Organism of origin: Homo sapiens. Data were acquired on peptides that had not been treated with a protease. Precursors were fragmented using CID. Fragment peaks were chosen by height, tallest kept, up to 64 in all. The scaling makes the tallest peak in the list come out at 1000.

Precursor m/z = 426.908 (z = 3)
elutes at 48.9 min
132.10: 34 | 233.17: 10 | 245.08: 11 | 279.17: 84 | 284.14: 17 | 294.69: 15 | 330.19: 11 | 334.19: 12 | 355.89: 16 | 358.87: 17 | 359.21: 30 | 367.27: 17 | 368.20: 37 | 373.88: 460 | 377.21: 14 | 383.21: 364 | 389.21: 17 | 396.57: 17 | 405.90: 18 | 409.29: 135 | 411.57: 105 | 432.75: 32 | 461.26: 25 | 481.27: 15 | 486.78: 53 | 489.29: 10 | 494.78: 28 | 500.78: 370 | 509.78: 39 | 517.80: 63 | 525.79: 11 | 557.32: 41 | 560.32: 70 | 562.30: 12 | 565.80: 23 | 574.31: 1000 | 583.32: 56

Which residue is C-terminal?
Residue: leucine or isoleucine (L/I).

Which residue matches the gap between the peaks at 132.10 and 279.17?
The match is phenylalanine (F): gap 147.07, residue mass 147.07.

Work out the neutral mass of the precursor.
In daltons, 1277.702, from (m/z − 1.00728) × 3.

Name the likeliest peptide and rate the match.
* RRFKEPWFL [0.99]

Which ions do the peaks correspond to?
574.31 = b8^2+ | 500.78 = b7^2+ | 279.17 = y2 | 132.10 = y1 | 359.21 = b5^2+ | 565.80 = b8-NH3^2+ | 284.14 = int. PW | 294.69 = b4^2+ | 562.30 = y4